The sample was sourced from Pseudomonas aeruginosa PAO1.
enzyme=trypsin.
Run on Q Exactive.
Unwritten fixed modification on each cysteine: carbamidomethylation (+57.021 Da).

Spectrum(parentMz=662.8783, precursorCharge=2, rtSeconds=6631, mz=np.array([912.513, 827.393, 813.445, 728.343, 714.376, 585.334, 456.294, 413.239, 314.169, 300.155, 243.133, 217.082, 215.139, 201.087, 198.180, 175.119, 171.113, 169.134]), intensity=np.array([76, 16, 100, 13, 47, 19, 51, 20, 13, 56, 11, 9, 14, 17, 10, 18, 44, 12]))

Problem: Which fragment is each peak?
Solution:
175.119  y1 +R
456.294  y4 +PAI
585.334  y5 +E
714.376  y6 +E
813.445  y7 +V
912.513  y8 +V
171.113  b2 +VA
300.155  b3 +E
413.239  b4 +L
201.087  int AE
215.139  int EL-CO
243.133  int EL
314.169  int AEL

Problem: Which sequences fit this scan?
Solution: VAELVVEEPAIR
Certainty: firm